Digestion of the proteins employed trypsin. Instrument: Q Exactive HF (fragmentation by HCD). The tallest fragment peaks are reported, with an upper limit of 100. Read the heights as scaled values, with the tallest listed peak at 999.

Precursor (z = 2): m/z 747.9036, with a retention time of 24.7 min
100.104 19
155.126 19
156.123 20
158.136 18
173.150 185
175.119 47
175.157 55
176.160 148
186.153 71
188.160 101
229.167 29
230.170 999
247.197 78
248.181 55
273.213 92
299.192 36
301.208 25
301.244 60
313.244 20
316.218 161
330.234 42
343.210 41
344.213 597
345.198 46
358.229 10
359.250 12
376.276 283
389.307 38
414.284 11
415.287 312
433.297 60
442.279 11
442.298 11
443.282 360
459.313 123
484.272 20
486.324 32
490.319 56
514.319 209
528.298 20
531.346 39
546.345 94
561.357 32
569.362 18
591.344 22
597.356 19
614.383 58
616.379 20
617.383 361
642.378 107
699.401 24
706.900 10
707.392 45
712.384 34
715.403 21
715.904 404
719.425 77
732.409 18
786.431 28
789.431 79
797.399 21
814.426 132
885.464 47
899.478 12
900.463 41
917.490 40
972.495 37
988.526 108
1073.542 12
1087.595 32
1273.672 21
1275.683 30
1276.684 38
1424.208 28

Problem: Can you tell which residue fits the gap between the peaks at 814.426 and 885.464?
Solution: They sit 71.038 apart, and that matches alanine (A) (residue mass 71.037).

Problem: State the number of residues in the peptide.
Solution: 10 residues long.

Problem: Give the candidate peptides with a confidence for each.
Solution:
1. [TMT6plex]-NVAQGDASM[Oxidation]K[TMT6plex] 99%

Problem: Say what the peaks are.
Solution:
intact tag	230.170
b1	344.213
parent-CH4SO++	715.904
y4-CH4SO	617.383
b2	443.282
a2	415.287
y1	376.276
b3	514.319
a1	316.218
b6	814.426
y2-CH4SO	459.313
y8-CH4SO	988.526
b4	642.378
y3-CH4SO	546.345
y6-CH4SO	789.431
a4	614.383
b7	885.464
y7-CH4SO	917.490
b8	972.495
y9-CH4SO	1087.595
a3	486.324
a6	786.431
b5	699.401
b6-NH3	797.399
y5-CH4SO	732.409
y1-NH3	359.250

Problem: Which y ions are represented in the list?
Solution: y1.

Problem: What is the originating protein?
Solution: D-3-phosphoglycerate dehydrogenase (EMIHUDRAFT_465676, R1D022), residues 143 to 152 (other genes whose proteins hold it: 2).